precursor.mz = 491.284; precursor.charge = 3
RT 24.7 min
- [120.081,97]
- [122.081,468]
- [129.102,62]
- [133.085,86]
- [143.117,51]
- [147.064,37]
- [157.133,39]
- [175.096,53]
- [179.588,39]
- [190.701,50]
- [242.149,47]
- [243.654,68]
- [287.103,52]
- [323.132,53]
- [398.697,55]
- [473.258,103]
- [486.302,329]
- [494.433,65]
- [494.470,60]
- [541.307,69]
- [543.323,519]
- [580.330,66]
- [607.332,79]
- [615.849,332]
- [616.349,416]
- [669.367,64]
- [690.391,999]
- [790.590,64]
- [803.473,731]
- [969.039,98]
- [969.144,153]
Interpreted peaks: 486.302 y4, 243.654 y4++, 543.323 y5 +G, 690.391 y6 +F, 803.473 y7 +L, 580.330 y10++ +NNK, 615.849 y11++ +A, 242.149 b3 +AGI, 669.367 b7, 607.332 y11-NH3++, 120.081 imm(F), 616.349 y11++ 13C
Assignment: AGIANNKLFGPTIR (90%)
Elemental formula: C66H110N20O18
Share of listed intensity explained: 69%
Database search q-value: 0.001
Neutral mass: 1470.830 Da
Residues whose order the peaks leave open: A1-I3, N5-K7, P11-R14

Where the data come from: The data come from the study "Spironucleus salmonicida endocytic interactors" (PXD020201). The biological material was derived from Spironucleus salmonicida. Recorded for this sample: extract: native anti-HA co-immunoprecipitation eluate. The protease used was trypsin. Run on Orbitrap Fusion Lumos.